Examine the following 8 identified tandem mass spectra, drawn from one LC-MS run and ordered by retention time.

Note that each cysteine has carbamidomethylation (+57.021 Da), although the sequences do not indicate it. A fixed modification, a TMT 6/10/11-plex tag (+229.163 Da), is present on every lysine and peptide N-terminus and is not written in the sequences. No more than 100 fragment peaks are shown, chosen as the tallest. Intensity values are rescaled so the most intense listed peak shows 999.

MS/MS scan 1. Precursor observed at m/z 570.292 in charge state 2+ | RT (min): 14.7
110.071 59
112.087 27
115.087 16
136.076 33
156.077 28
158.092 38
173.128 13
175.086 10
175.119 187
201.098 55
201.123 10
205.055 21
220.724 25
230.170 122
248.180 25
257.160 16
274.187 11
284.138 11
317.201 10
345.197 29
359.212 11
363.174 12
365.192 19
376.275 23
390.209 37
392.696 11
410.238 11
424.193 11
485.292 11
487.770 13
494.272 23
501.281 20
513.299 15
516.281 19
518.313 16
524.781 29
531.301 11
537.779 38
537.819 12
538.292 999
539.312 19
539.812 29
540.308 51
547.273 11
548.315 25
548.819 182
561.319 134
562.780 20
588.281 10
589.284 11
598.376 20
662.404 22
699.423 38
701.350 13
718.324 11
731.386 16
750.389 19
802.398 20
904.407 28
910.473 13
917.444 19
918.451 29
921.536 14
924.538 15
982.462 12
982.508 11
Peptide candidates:
1. DMAM(+15.99)ATVR - 85%
2. DM(+15.99)AMATVR - 5%
Positional isomers that this scan does not fully resolve.
Matched intensity: 52%; Precursor neutral mass: 1138.569 Da; Order not shown by the fragments: M2-A3, M4-T6
Peak labels, taking the likeliest candidate:
  112.087 imm(R-NH3)
  158.092 y1-NH3+
  175.119 y1+
  230.170 tag ion
  257.160 y2-NH3+
  274.187 y2+
  317.201 a1+
  345.197 b1+
  538.292 prec-CH4SO++
  547.273 b3+
  701.350 b5-CH4SO+
  731.386 y7-CH4SO+
  802.398 b6-CH4SO+

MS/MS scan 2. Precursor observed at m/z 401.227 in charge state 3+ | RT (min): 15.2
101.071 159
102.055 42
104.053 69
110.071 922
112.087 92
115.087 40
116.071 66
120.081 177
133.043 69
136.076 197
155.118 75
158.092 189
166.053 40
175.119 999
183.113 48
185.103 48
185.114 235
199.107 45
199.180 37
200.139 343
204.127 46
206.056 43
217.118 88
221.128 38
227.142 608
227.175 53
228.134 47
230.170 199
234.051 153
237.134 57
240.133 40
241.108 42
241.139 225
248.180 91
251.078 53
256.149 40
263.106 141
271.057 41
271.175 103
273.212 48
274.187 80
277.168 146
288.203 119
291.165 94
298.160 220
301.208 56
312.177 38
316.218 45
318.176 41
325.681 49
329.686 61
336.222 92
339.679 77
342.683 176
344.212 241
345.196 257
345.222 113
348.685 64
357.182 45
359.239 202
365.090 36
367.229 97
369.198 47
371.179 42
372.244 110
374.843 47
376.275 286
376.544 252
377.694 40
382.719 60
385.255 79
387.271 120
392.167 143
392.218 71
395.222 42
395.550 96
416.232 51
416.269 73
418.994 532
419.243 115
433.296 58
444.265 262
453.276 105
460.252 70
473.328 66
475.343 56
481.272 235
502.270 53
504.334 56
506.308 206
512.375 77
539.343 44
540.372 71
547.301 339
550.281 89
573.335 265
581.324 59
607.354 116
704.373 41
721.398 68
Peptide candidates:
1. GGHNTFAIR - 99%
Matched intensity: 37%; Precursor neutral mass: 1200.659 Da; Order not shown by the fragments: G1-G2
Peak labels:
  110.071 imm(H)
  112.087 imm(R-NH3)
  120.081 imm(F)
  158.092 y1-NH3+
  175.119 y1+
  230.170 tag ion
  241.139 b3++
  271.175 y2-NH3+
  288.203 y2+
  298.160 b4++
  316.218 a2+
  339.679 b5-H2O++
  344.212 b2+
  348.685 b5++
  359.239 y3+
  395.222 prec-H2O+++
  395.550 prec-NH3+++
  453.276 a3+
  481.272 b3+
  506.308 y4+
  607.354 y5+
  704.373 y6-NH3+
  721.398 y6+

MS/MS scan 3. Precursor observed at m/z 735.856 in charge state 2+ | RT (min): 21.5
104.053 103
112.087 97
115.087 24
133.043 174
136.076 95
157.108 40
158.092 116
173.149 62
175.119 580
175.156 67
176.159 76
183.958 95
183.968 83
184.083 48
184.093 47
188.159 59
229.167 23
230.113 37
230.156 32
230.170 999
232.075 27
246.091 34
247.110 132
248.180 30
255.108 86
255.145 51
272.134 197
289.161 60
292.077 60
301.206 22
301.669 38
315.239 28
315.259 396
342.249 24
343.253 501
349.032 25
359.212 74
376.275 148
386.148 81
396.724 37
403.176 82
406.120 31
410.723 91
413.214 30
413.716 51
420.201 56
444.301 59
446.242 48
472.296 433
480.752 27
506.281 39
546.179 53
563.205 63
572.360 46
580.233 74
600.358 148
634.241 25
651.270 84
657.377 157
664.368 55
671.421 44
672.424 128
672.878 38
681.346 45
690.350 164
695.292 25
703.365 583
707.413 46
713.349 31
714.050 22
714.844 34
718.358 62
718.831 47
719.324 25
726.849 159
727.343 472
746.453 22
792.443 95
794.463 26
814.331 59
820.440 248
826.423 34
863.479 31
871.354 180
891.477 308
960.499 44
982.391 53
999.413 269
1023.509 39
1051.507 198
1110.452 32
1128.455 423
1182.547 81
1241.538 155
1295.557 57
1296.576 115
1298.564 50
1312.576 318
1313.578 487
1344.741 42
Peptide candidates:
1. IEQGYACMNR - 99%
Matched intensity: 62%; Protein match: phosphoglycerate mutase (2,3-diphosphoglycerate-dependent) (E8L03_11930, A0ABX6NG47); Precursor neutral mass: 1469.697 Da; Order not shown by the fragments: none
Peak labels:
  104.053 imm(M)
  112.087 imm(R-NH3)
  133.043 imm(C(cam))
  136.076 imm(Y)
  157.108 y1-H2O+
  158.092 y1-NH3+
  175.119 y1+
  230.170 tag ion
  232.075 internal-AC
  246.091 internal-MN
  272.134 y2-NH3+
  289.161 y2+
  292.077 internal-CM
  315.259 a1+
  343.253 b1+
  403.176 y3-NH3+
  406.120 internal-CMN
  420.201 y3+
  444.301 a2+
  472.296 b2+
  563.205 y4-NH3+
  572.360 a3+
  580.233 y4+
  600.358 b3+
  634.241 y5-NH3+
  651.270 y5+
  657.377 b4+
  726.849 prec-H2O++
  727.343 prec-NH3++
  792.443 a5+
  814.331 y6+
  820.440 b5+
  863.479 a6+
  871.354 y7+
  891.477 b6+
  982.391 y8-NH3+
  999.413 y8+
  1023.509 a7+
  1051.507 b7+
  1110.452 y9-H2O+
  1128.455 y9+
  1182.547 b8+

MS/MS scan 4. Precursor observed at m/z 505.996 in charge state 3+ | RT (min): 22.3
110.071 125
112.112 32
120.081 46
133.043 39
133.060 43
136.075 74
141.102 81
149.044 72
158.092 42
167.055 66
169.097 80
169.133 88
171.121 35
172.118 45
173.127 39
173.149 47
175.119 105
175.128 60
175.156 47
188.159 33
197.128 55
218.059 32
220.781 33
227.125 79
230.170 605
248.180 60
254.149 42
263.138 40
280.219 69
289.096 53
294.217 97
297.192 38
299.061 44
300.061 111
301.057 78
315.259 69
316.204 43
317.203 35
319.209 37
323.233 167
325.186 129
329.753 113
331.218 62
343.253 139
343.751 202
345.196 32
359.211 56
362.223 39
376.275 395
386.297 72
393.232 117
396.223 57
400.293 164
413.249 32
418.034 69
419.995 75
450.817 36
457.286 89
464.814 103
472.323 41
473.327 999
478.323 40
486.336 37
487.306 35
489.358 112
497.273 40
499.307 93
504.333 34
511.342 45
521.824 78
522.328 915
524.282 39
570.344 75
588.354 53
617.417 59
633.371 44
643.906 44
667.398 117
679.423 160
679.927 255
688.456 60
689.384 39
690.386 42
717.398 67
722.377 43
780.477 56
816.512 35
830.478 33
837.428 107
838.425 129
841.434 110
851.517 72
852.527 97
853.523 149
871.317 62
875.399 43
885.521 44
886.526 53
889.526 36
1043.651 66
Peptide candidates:
1. KVIEDPK - 99%
Matched intensity: 39%; Protein match: Tripartite tricarboxylate transporter substrate binding protein (DQK91_02585, A0A6P1ZQS4); Precursor neutral mass: 1514.966 Da; Order not shown by the fragments: none
Peak labels:
  230.170 tag ion
  294.217 b1++
  343.751 b2++
  376.275 y1+
  400.293 b3++
  464.814 b4++
  473.327 y2+
  522.328 b5++
  570.344 y3-H2O+
  588.354 y3+
  717.398 y4+
  830.478 y5+
  1043.651 b5+

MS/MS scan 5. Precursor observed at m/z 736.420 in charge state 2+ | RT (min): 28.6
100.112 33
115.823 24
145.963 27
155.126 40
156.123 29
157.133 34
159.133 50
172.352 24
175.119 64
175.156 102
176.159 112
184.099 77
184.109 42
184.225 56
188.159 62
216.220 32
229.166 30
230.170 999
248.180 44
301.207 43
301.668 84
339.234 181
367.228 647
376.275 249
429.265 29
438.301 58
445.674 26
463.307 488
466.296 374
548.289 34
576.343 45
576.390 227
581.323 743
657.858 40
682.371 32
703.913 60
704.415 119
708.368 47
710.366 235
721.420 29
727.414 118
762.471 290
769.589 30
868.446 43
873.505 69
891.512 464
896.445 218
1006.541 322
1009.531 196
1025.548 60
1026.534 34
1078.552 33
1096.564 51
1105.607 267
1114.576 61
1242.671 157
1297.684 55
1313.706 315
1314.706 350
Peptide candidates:
1. HVDEWISK - 99%
Matched intensity: 72%; Protein match: Glycine betaine/L-proline ABC transporter substrate-binding protein ProX (proX, A0A6P1ZF96); Precursor neutral mass: 1470.825 Da; Order not shown by the fragments: none
Peak labels:
  230.170 tag ion
  339.234 a1+
  367.228 b1+
  376.275 y1+
  438.301 a2+
  463.307 y2+
  466.296 b2+
  576.390 y3+
  581.323 b3+
  682.371 a4+
  710.366 b4+
  727.414 prec-H2O++
  762.471 y4+
  868.446 a5+
  873.505 y5-H2O+
  891.512 y5+
  896.445 b5+
  1006.541 y6+
  1009.531 b6+
  1078.552 b7-H2O+
  1096.564 b7+
  1105.607 y7+

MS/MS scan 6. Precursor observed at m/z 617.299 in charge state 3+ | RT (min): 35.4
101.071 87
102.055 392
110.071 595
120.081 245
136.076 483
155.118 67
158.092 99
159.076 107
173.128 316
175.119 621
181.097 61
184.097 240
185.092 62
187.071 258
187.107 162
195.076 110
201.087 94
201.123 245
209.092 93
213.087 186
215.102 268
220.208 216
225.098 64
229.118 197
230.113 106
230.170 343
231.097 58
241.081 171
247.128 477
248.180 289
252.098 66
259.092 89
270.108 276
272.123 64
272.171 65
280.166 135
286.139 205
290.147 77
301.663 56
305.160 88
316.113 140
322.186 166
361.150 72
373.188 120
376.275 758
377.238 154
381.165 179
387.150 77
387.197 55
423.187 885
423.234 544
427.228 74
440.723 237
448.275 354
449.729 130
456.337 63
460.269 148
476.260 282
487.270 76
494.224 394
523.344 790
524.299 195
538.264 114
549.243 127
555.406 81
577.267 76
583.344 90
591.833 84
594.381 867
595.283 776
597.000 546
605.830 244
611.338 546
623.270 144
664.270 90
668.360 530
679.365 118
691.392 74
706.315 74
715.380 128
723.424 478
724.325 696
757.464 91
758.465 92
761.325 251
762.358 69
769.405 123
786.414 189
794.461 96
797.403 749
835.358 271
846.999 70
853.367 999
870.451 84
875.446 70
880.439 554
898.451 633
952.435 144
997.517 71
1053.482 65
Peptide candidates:
1. FAYGETVEEGDTFR - 99%
Matched intensity: 42%; Precursor neutral mass: 1848.875 Da; Order not shown by the fragments: none
Peak labels:
  102.055 imm(E)
  120.081 imm(F)
  136.076 imm(Y)
  158.092 y1-NH3+
  175.119 y1+
  230.170 tag ion
  305.160 y2-NH3+
  316.113 internal-EEG
  322.186 y2+
  377.238 b1+
  423.234 y3+
  448.275 b2+
  538.264 y4+
  577.267 y5-H2O+
  583.344 a3+
  595.283 y5+
  611.338 b3+
  668.360 b4+
  706.315 y6-H2O+
  724.325 y6+
  769.405 a5+
  797.403 b5+
  835.358 y7-H2O+
  853.367 y7+
  870.451 a6+
  880.439 b6-H2O+
  898.451 b6+
  952.435 y8+
  997.517 b7+
  1053.482 y9+

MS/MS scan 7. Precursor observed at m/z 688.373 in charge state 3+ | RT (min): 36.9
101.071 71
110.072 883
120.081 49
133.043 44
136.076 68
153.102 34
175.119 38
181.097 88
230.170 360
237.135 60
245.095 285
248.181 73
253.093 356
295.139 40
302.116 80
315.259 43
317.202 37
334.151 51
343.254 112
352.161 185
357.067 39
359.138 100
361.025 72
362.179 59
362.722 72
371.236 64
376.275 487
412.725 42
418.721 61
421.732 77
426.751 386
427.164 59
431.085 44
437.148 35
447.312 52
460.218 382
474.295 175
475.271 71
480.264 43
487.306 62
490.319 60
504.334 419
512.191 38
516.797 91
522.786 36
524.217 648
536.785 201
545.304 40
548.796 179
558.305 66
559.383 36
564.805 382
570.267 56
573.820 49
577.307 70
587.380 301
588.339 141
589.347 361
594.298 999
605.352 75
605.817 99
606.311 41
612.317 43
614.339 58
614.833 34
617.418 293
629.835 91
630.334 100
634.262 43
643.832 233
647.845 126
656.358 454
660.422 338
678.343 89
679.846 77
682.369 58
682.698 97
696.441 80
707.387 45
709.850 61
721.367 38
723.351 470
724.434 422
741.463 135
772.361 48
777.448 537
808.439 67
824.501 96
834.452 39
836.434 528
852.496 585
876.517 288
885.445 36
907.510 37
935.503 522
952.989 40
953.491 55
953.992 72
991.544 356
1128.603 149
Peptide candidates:
1. SYDQIVHDVCLQK - 99%
Matched intensity: 51%; Protein match: 1-deoxy-D-xylulose-5-phosphate synthase (dxs, A0ABX6NLU3); Precursor neutral mass: 2062.097 Da; Order not shown by the fragments: D3-Q4
Peak labels:
  101.071 imm(Q)
  110.072 imm(H)
  133.043 imm(C(cam))
  136.076 imm(Y)
  230.170 tag ion
  237.135 internal-VH
  253.093 internal-HD
  317.202 b1+
  352.161 internal-VHD
  376.275 y1+
  480.264 b2+
  487.306 y2-NH3+
  504.334 y2+
  512.191 internal-HDVC
  536.785 b7++
  564.805 y7++
  594.298 b8++
  614.339 y8++
  617.418 y3+
  643.832 b9++
  682.369 prec-H2O+++
  682.698 prec-NH3+++
  723.351 b4+
  777.448 y4+
  808.439 a5+
  836.434 b5+
  876.517 y5+
  907.510 a6+
  935.503 b6+
  991.544 y6+
  1128.603 y7+

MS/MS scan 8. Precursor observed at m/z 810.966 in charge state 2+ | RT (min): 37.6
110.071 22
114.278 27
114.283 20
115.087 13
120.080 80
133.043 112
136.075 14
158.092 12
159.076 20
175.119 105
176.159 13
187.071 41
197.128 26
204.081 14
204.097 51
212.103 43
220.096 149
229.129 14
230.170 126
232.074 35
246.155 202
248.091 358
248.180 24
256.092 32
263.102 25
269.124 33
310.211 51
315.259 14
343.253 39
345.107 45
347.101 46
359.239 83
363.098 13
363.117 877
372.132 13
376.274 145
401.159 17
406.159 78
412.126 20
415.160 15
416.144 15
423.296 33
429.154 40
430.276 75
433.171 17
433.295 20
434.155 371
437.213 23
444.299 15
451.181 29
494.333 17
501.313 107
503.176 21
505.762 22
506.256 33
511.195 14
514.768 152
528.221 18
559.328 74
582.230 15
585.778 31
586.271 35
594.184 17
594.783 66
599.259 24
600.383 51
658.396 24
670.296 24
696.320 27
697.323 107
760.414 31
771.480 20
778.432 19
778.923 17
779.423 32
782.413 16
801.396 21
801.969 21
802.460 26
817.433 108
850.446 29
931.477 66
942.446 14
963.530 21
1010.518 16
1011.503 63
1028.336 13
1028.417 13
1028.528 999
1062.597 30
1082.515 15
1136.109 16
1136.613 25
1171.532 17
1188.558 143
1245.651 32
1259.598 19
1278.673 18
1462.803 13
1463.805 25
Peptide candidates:
1. LTDVLSNSADK - 90%
Matched intensity: 9%; Protein match: histidine kinase (DQK91_19305, A0A6P1ZCU0); Precursor neutral mass: 1619.917 Da; Order not shown by the fragments: S6-D10
Peak labels:
  230.170 tag ion
  315.259 a1+
  343.253 b1+
  376.274 y1+
  444.299 b2+
  559.328 b3+
  658.396 b4+
  771.480 b5+
  850.446 y6+
  963.530 y7+
  1062.597 y8+
  1245.651 b10+
  1278.673 y10+

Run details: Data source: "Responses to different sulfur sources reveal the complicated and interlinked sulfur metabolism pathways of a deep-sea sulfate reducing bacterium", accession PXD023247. Species: Oceanidesulfovibrio marinus. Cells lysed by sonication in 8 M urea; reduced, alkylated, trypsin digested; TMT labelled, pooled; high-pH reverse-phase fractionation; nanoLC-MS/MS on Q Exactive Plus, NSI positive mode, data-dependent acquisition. For digestion, trypsin was used. Fragmentation by HCD; spectra measured on Q Exactive Plus.